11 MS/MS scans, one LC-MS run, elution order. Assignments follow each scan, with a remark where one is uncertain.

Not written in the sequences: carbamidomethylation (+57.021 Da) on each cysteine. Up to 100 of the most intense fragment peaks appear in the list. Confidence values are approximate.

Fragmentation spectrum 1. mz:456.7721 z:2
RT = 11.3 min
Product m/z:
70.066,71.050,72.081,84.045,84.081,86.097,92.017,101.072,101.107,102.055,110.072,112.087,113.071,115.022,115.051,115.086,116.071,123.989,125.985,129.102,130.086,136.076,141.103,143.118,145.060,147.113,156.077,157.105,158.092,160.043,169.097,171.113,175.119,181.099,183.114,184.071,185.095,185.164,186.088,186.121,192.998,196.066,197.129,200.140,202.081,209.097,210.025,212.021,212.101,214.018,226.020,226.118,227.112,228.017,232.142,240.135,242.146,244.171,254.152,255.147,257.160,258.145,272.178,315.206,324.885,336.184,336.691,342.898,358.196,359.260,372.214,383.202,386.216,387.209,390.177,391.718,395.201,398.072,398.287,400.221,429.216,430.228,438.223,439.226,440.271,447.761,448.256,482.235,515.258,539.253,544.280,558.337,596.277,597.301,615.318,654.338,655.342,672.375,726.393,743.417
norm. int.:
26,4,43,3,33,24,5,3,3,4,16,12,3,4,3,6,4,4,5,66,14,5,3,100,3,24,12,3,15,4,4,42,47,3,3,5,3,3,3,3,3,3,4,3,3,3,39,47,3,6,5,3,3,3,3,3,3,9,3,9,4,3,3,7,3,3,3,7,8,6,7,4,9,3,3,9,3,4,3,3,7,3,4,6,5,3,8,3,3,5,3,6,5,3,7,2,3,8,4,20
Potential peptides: {"IKREPNR": "toss-up, 40%", "none of these": "toss-up, 60%"}
Fragment matches: 175.12 -> y1; 386.22 -> y3; 515.26 -> y4; 336.18 -> y5^2; 398.29 -> b3; 158.09 -> y1-NH3; 654.34 -> y5-NH3; 391.72 -> y6-NH3^2; 448.26 -> precursor-NH3^2; 70.07 -> immonium P; 84.05 -> immonium E-H2O; 84.08 -> immonium K-NH3; 86.10 -> immonium L/I; 101.11 -> immonium K; 102.06 -> immonium E; 112.09 -> immonium R-NH3

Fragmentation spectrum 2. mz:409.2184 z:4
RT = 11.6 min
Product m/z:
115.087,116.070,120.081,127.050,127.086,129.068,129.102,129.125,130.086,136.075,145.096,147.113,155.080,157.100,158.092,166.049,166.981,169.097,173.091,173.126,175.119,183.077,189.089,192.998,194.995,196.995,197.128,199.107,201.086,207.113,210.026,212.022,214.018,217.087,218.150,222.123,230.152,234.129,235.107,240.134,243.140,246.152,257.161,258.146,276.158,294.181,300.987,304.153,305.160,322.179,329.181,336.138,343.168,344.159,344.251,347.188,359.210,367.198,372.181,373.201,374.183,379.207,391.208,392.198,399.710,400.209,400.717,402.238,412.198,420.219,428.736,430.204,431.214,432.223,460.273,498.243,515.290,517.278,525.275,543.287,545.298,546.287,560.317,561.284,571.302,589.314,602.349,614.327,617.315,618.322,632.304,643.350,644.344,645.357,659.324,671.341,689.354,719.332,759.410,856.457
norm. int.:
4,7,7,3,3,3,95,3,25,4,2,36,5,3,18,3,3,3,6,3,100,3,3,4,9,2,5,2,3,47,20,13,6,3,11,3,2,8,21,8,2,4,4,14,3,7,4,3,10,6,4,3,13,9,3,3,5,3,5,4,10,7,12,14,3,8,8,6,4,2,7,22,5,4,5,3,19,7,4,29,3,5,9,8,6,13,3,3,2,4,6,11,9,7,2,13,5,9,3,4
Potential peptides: no reliable match

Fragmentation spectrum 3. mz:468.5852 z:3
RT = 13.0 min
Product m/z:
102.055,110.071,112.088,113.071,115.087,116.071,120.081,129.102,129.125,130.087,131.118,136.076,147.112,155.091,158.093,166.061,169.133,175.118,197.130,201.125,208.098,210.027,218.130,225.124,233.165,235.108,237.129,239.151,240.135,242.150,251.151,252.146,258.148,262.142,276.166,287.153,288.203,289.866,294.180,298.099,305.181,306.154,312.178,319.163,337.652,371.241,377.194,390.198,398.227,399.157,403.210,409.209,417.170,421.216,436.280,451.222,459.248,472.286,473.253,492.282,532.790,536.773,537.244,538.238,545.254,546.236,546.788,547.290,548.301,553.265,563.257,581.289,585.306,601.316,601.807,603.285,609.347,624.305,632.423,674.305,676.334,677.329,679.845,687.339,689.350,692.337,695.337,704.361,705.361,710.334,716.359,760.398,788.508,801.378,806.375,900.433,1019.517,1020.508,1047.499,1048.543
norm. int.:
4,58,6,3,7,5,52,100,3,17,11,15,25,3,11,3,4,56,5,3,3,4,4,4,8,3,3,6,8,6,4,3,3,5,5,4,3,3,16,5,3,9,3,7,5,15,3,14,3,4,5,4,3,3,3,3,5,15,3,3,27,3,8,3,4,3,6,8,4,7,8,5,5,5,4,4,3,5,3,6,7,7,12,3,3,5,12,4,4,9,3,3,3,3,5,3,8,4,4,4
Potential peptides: no confident match
Seems to contain ions of: LQAAYAGDK (2+, m/z 468.74): 147.11 -> y1; 242.15 -> b2; 262.14 -> y2; 319.16 -> y3; 390.20 -> y4; 547.29 -> b5; 553.27 -> y5; 695.34 -> y7

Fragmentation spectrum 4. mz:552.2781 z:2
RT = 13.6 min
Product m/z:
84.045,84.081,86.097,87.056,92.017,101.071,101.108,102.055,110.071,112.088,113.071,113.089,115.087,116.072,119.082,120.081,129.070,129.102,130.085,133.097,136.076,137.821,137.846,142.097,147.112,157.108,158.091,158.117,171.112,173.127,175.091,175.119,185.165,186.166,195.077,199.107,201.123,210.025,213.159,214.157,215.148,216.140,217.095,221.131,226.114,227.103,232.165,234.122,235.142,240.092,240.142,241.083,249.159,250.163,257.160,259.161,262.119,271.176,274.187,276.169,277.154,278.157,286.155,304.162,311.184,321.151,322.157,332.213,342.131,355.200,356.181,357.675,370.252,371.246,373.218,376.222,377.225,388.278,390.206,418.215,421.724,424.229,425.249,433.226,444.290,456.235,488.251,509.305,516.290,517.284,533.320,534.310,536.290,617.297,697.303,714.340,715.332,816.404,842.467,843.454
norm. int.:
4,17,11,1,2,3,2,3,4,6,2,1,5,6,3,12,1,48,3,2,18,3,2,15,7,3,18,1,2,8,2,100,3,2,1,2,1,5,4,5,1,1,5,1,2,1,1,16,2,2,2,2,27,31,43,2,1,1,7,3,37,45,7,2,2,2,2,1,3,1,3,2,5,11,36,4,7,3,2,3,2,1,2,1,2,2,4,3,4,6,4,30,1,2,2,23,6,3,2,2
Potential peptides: {"NFKPEDPTR": "likely, 80%", "none of these": "long shot, 20%"}
Fragment matches: 175.12 -> y1; 276.17 -> y2; 373.22 -> y3; 488.25 -> y4; 617.30 -> y5; 714.34 -> y6; 357.68 -> y6^2; 421.72 -> y7^2; 262.12 -> b2; 157.11 -> y1-H2O; 158.09 -> y1-NH3; 697.30 -> y6-NH3; 87.06 -> a1; 234.12 -> a2; 342.13 -> internal PED; 355.20 -> internal KPE; 84.05 -> immonium E-H2O; 84.08 -> immonium K-NH3; 101.11 -> immonium K; 102.06 -> immonium E; 112.09 -> immonium R-NH3; 120.08 -> immonium F

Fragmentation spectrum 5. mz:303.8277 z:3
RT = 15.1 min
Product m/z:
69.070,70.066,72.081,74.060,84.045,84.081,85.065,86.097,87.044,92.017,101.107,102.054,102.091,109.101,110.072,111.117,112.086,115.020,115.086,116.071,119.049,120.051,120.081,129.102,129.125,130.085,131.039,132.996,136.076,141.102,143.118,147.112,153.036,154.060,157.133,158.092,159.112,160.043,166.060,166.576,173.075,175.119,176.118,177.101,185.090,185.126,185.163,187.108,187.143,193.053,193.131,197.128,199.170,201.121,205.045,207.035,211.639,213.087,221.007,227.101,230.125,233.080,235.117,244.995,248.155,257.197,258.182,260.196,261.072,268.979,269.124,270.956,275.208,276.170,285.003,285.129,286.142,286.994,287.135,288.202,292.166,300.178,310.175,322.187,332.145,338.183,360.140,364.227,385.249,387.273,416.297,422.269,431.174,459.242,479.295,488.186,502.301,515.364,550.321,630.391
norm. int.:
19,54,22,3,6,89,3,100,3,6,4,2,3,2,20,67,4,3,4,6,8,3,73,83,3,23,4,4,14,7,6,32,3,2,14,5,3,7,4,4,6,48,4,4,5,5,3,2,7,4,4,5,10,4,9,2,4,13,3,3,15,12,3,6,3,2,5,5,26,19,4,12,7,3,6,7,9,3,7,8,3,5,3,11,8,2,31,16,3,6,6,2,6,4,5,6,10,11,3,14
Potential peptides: unknown

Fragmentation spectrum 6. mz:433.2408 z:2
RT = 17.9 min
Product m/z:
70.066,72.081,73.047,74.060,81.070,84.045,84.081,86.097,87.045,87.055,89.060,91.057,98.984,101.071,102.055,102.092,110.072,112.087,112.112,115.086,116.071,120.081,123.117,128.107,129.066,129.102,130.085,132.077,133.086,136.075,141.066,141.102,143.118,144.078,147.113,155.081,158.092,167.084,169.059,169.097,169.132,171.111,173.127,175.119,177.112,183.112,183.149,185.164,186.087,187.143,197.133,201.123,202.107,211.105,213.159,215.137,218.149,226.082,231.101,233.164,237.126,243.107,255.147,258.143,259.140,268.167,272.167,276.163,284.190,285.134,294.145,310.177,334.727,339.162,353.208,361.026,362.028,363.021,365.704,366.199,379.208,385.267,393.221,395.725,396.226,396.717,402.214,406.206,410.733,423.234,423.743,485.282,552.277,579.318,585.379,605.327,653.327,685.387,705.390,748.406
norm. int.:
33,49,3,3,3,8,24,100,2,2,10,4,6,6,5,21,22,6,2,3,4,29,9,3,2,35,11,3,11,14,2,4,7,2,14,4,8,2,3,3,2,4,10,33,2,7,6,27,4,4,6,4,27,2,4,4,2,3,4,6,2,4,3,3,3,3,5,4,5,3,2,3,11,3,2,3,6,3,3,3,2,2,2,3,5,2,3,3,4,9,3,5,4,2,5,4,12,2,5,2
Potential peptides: {"VLTEFTR": "likely, 70%", "none of these": "long shot, 30%"}
Fragment matches: 175.12 -> y1; 276.16 -> y2; 423.23 -> y3; 552.28 -> y4; 653.33 -> y5; 213.16 -> b2; 158.09 -> y1-NH3; 259.14 -> y2-NH3; 406.21 -> y3-NH3; 748.41 -> y6-H2O; 185.16 -> a2; 72.08 -> immonium V; 74.06 -> immonium T; 84.05 -> immonium E-H2O; 86.10 -> immonium L/I; 102.06 -> immonium E; 112.09 -> immonium R-NH3; 120.08 -> immonium F

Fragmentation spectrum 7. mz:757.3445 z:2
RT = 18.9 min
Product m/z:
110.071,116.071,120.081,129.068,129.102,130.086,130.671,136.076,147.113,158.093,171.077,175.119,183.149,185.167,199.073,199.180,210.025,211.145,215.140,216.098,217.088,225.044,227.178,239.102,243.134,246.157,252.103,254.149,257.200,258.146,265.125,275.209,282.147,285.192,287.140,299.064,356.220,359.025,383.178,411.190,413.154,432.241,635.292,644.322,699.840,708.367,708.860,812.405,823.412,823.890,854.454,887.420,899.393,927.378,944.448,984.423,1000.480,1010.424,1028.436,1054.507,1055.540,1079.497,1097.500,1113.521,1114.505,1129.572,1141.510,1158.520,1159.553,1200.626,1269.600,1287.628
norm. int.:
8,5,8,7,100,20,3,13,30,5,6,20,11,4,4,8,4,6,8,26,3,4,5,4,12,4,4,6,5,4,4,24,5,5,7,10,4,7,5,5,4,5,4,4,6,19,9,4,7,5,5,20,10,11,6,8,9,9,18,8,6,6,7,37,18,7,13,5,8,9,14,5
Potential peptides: unassigned

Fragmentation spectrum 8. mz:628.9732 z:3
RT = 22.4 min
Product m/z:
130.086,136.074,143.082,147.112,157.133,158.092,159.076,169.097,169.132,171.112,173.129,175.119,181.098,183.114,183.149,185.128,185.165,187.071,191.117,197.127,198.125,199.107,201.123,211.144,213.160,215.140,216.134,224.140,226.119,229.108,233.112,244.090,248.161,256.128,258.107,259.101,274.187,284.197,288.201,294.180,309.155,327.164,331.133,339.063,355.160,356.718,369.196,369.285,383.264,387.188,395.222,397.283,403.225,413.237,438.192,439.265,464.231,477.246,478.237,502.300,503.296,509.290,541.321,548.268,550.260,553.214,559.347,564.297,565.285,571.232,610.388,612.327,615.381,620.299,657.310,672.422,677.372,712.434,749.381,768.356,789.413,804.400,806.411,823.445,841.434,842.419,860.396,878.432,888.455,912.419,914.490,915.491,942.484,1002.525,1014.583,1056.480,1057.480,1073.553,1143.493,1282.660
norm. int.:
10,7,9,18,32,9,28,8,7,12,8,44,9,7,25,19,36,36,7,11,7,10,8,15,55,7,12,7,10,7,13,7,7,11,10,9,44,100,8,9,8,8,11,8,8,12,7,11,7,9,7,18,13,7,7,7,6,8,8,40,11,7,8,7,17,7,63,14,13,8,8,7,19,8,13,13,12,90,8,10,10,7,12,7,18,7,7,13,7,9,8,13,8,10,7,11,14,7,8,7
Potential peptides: unknown

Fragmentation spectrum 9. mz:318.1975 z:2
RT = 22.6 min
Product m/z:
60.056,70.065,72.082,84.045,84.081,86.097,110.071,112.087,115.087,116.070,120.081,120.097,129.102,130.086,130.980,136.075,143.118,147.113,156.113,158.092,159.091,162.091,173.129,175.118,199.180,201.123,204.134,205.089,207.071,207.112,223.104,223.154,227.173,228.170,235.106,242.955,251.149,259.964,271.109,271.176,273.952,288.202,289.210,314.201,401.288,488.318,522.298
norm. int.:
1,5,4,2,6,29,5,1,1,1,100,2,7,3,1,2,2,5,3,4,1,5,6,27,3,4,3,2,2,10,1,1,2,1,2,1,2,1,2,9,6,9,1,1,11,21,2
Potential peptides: unassigned

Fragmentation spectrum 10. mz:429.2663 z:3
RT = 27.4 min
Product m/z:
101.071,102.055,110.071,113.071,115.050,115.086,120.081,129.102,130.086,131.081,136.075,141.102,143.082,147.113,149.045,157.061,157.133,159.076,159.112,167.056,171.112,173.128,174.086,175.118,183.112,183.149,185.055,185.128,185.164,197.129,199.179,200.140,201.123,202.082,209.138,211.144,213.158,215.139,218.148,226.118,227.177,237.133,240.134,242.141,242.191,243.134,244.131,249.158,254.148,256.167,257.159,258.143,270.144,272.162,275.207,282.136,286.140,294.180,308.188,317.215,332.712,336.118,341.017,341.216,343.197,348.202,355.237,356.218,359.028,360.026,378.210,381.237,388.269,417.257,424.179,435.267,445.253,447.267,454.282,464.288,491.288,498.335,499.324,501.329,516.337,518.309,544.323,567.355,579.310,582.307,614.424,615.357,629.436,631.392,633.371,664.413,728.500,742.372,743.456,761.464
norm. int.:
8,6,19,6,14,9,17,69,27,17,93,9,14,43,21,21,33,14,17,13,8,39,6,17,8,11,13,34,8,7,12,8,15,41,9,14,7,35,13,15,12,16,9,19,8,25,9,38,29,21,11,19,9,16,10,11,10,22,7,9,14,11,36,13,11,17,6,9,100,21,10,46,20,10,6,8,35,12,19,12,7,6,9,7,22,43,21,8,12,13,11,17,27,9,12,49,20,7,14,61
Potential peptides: unidentified

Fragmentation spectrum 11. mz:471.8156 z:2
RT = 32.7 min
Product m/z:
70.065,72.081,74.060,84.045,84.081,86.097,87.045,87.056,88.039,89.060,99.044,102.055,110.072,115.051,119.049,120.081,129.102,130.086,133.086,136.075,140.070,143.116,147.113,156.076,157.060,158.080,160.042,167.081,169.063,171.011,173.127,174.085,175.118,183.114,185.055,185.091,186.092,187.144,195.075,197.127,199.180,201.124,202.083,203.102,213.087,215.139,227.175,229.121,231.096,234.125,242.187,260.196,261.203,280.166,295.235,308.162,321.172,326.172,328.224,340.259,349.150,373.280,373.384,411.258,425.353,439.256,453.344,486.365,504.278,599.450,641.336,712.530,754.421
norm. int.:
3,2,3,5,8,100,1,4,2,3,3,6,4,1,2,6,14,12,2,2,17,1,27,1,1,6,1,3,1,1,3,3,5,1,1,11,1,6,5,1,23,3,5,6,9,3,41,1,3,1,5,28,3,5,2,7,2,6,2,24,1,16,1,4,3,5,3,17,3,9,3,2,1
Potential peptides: {"ETLLLLLK": "very likely, 95%"}
Order taken from the database: E1-T2
Fragment matches: 147.11 -> y1; 260.20 -> y2; 373.28 -> y3; 486.37 -> y4; 599.45 -> y5; 712.53 -> y6; 231.10 -> b2; 129.10 -> y1-H2O; 130.09 -> y1-NH3; 242.19 -> y2-H2O; 213.09 -> b2-H2O; 326.17 -> b3-H2O; 439.26 -> b4-H2O; 102.06 -> a1; 203.10 -> a2; 187.14 -> internal TL-CO; 197.13 -> internal TL-H2O; 199.18 -> internal LL-CO; 215.14 -> internal TL; 227.18 -> internal LL; 328.22 -> internal TLL; 340.26 -> internal LLL; 453.34 -> internal LLLL; 74.06 -> immonium T; 84.05 -> immonium E-H2O; 84.08 -> immonium K-NH3; 86.10 -> immonium L/I

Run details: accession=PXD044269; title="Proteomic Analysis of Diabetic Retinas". The sample material stems from Mus musculus. Experimental condition: strain: C57BL/6J; material: retina; extract: global proteome (no glycan enrichment). Protein digestion was performed with trypsin. Recorded with HCD fragmentation (instrument: LTQ Orbitrap Velos).